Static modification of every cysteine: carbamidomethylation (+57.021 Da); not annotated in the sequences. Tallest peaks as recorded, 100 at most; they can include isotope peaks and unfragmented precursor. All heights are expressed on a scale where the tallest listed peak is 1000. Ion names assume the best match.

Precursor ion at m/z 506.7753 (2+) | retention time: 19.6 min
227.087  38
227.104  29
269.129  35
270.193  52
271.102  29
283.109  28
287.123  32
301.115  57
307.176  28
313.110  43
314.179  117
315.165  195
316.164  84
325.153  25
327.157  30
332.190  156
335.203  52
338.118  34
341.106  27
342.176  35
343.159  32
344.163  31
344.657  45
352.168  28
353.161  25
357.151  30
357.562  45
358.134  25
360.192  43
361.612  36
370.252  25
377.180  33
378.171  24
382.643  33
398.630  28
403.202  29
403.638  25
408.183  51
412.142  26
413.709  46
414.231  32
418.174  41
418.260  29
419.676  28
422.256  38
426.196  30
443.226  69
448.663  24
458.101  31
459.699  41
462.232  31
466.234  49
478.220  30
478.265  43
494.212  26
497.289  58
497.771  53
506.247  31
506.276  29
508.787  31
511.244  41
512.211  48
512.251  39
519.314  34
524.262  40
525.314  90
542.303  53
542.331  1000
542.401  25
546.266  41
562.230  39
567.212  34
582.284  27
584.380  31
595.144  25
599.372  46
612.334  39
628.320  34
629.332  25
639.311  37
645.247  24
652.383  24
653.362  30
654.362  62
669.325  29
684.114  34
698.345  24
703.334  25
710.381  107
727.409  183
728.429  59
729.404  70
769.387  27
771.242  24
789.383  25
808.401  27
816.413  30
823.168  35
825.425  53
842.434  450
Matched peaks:
y3 +QGK: 332.190
y5 +PI: 542.331
y7 +GQ: 727.409
y8 +D: 842.434
y9(2+) +L: 478.265
b4: 343.159
y3-H2O: 314.179
y3-NH3: 315.165
y6-NH3: 653.362
y7-NH3: 710.381
y8-NH3: 825.425
b4-H2O: 325.153
precursor-H2O(2+): 497.771
int DGQ: 301.115
Peptide: GLDGQPIQGK
Reliability: 50%
Other possibilities: GLDGQPLQGK (prob. 50%)
The I/L forms fit the peaks equally well.

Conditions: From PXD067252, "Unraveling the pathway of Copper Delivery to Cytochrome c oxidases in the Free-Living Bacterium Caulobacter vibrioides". The sample is from Caulobacter vibrioides NA1000. Conditions of this sample: strain: NA1000; material: whole cells. Digestion enzyme: trypsin. Which instrument? timsTOF Pro.